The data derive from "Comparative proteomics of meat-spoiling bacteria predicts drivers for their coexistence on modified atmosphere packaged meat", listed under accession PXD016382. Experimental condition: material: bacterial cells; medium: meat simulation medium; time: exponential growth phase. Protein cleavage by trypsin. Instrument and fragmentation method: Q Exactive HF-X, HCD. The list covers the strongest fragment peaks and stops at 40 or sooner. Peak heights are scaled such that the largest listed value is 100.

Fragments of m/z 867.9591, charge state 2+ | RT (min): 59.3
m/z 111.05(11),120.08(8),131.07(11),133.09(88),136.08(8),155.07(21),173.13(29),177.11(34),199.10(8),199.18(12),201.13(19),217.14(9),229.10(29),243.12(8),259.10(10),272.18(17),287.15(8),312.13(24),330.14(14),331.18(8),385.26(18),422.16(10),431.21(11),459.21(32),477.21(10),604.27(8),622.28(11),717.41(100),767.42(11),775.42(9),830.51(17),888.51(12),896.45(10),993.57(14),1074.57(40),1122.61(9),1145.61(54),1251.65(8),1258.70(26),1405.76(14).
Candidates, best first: {"NNTFIAGELQFDLPR": "99%"}
Mods: none
Molecular formula: C78H119N21O24
Mass error: +17.3 ppm
Backbone bonds with an ion: 9 of 14
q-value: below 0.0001
Measured neutral mass: 1733.904 Da
Order taken from the database: G7-E8, Q10-D12, P14-R15
Peak identities:
272.18  y(2)+
385.26  y(3)+
775.42  y(6)+
888.51  y(7)+
1074.57  y(9)+
1145.61  y(10)+
1258.70  y(11)+
1405.76  y(12)+
229.10  b(2)+
477.21  b(4)+
312.13  b(3)-H2O+
459.21  b(4)-H2O+
120.08  F immonium